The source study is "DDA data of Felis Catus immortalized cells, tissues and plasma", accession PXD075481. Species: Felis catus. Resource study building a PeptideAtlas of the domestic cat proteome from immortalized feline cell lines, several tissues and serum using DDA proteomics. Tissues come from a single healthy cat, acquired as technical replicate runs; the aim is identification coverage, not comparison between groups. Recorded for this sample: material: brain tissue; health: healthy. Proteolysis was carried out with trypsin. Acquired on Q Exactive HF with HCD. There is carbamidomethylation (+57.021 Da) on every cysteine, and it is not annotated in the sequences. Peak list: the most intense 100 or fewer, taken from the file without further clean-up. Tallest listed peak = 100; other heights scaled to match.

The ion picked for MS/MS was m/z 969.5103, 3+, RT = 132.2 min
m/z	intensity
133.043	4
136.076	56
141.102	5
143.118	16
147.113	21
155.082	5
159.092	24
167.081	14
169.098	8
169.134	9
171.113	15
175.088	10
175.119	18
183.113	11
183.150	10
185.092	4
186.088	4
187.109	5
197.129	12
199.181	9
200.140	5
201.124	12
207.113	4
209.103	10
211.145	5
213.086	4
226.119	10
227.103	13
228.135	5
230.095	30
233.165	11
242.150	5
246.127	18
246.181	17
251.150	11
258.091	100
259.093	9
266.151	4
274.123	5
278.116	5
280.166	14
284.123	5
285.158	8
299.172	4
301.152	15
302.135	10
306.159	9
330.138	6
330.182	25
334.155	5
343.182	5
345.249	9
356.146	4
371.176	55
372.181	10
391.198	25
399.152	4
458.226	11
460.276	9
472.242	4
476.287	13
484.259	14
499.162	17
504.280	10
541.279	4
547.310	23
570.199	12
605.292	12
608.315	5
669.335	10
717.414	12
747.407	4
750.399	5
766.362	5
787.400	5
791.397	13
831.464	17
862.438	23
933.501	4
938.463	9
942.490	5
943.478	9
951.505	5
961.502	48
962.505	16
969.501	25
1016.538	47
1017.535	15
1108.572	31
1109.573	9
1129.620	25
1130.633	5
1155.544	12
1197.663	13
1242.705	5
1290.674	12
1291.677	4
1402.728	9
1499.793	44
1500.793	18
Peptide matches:
1) GLYGIKDDVFLSVPCILGQNGISDVVK: confident, 99%
PTMs: only the fixed ones; Elemental formula: C131H212N32O40S; Explained intensity: 53%; Bonds covered: 19 of 26; Protein match: L-lactate dehydrogenase (LDHA, A0ABI7YCM0); Order taken from the database: G1-L2, Y3-G4, K6-D7, L11-V13, G18-Q19, G21-I22
Interpreted peaks:
133.04  imm C(cam)
136.08  imm Y
143.12  a2
147.11  y1
171.11  b2
246.18  y2
284.12  internal SDV-H2O
285.16  internal NGI
299.17  internal LGQ
302.14  internal SDV
345.25  y3
371.18  internal PCI
372.18  internal PCI iso1
391.20  b4
458.23  internal KDDV
460.28  y4
472.24  b9-H2O++
476.29  a5
484.26  internal PCIL
504.28  b5
541.28  internal PCILG
547.31  y5
669.34  internal PCILGQ
717.41  y7
747.41  b7
750.40  y14++
831.46  y8
862.44  b8
933.50  a9
942.49  y9-NH3
943.48  b9-H2O
961.50  b9
962.51  b9 iso1
1016.54  y10
1017.54  y10 iso1
1108.57  b10
1109.57  b10 iso1
1129.62  y11
1130.63  y11 iso1
1242.71  y12
1290.67  b12-H2O
1291.68  b12-H2O iso1
1402.73  y13
1499.79  y14
1500.79  y14 iso1